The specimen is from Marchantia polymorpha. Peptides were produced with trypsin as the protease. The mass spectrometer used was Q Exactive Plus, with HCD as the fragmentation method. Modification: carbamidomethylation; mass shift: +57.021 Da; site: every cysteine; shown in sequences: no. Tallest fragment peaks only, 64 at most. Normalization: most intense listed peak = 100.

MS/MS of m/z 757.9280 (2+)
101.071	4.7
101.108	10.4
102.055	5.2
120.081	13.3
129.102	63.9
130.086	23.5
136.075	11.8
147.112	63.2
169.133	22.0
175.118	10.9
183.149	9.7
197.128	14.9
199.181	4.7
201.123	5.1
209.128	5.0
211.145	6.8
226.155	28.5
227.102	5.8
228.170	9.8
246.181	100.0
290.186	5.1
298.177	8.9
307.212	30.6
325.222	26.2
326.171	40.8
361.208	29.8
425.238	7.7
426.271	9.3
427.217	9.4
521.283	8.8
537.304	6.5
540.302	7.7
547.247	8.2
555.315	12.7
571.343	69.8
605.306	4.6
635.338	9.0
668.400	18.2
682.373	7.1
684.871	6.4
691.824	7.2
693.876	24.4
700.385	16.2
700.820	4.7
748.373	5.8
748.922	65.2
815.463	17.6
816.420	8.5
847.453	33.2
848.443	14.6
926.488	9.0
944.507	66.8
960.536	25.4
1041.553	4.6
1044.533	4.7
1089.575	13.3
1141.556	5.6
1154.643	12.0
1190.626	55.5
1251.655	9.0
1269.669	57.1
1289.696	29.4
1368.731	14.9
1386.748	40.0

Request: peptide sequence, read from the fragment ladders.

The precursor ion at m/z 757.9280 carries charge 2+, so its neutral mass is 1513.841 Da.

The y series is read from the C-terminus and starts from water plus a proton (19.018):
y1 147.112: +128.094 = K
y2 246.181: +99.069 = V
y3 361.208: +115.027 = D
y5 571.343: +210.135 = a gap (could be L/I + P, in either order)
y6 700.385: +129.042 = E
y7 847.453: +147.068 = F
y8 960.536: +113.083 = L/I
y9 1089.575: +129.039 = E
y10 1190.626: +101.051 = T
y11 1289.696: +99.070 = V
y12 1386.748: +97.052 = P
MH+ minus the last y ion: 128.10 = K

b series from the N-terminal end, starting value H+ (1.007):
b2 226.155: +225.148 = a gap (could be K + P, in either order)
b3 325.222: +99.067 = V
b4 426.271: +101.049 = T
b5 555.315: +129.044 = E
b6 668.400: +113.085 = L/I
b7 815.463: +147.063 = F
b8 944.507: +129.044 = E
b9 1041.553: +97.046 = P
b10 1154.643: +113.090 = L/I
b11 1269.669: +115.026 = D
b12 1368.731: +99.062 = V
Remainder from the last b ion to MH+ minus water: 128.11 = K

Sequence matched: KPVTELFEPIDVK (theoretical mass 1513.839 Da). Telling L from I takes more than these masses.

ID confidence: confident, 99%
Explained peaks: y2 at 246.181 | y5 at 571.343 | b8 at 944.507 | parent-H2O++ at 748.922 | y1-H2O at 129.102 | y1 at 147.112 | b11 at 1269.669 | y10 at 1190.626 | internal PID at 326.171 | y12 at 1386.748 | y7 at 847.453 | b3-H2O at 307.212 | y3 at 361.208 | y11 at 1289.696 | b2 at 226.155 | b3 at 325.222 | y8 at 960.536 | y12++ at 693.876 | y1-NH3 at 130.086 | internal PV-CO at 169.133 | b6 at 668.400 | b7 at 815.463 | y6 at 700.385 | internal PV at 197.128 | b12 at 1368.731 | imm. F at 120.081 | y9 at 1089.575 | b5 at 555.315 | b10 at 1154.643 | a1 at 101.108 | y2-H2O at 228.170 | internal PI-CO at 183.149 | internal PVTE at 427.217 | b4 at 426.271 | b8-H2O at 926.488 | b11-H2O at 1251.655 | b11++ at 635.338 | internal PVT at 298.177 | b9++ at 521.283 | internal PVTEL at 540.302 | internal PIDV at 425.238 | y6-H2O at 682.373 | internal PI at 211.145 | b5-H2O at 537.304 | b12++ at 684.871 | internal EP at 227.102 | imm. E at 102.055 | internal VT at 201.123 | b2-NH3 at 209.128 | b9 at 1041.553